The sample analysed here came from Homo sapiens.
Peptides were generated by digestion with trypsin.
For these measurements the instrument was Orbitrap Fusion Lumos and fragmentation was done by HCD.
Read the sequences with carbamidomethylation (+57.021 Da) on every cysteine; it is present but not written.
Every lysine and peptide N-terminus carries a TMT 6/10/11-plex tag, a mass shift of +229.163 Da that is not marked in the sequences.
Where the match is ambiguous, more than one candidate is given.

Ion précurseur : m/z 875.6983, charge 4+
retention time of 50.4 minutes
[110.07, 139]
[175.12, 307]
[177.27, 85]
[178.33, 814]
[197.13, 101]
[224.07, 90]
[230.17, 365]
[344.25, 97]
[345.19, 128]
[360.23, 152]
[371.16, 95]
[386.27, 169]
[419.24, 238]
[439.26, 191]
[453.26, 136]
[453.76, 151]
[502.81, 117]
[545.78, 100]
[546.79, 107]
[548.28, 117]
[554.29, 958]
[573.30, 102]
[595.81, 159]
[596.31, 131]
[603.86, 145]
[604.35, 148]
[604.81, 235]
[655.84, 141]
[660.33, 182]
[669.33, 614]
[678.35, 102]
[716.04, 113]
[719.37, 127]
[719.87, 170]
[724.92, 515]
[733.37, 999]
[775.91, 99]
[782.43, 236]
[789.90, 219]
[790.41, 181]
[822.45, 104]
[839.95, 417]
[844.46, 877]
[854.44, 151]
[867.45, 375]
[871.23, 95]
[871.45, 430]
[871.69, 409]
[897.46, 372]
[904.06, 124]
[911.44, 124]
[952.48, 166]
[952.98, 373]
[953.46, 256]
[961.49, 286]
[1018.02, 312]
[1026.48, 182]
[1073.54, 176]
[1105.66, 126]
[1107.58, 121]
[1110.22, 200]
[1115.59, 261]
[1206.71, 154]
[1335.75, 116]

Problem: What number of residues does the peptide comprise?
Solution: Peptide length = 26 residues.

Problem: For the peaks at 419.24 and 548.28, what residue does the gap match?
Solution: The spacing comes out at 129.04. That corresponds to glutamate (E), residue mass 129.04.

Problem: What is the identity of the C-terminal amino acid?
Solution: Arginine, R.

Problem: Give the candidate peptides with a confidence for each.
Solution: RPVHGESDTEQLQDDDIETTKVEMLR (confident)

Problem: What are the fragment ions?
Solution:
175.12 y1 +R
419.24 y3 +ML
548.28 y4 +E
502.81 y6++ +KV
1105.66 y7 +T
1206.71 y8 +T
603.86 y8++
1335.75 y9 +E
724.92 y10++ +I
782.43 y11++ +D
839.95 y12++ +D
897.46 y13++ +D
961.49 y14++ +Q
1018.02 y15++ +L
386.27 b1 +R
360.23 b4++ +PVH
453.26 b6++ +GE
1107.58 b8 +SD
554.29 b8++
604.81 b9++ +T
669.33 b10++ +E
733.37 b11++ +Q
789.90 b12++ +L
911.44 b14++ +QD
1026.48 b16++ +DD
952.48 y14-H2O++
952.98 y14-NH3++
1073.54 y16-NH3++
545.78 b8-NH3++
595.81 b9-H2O++
596.31 b9-NH3++
660.33 b10-H2O++
871.45 precursor-NH3++++
197.13 int. PV
110.07 imm(H)
230.17 cleaved tag
453.76 b6++ iso1
871.69 precursor-NH3++++ iso1

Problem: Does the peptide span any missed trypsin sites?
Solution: The missed-cleavage count is 1, with no cut after K21.

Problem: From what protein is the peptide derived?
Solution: Nuclear pore complex protein Nup85 (NUP85, Q9BW27), residues 611 to 636.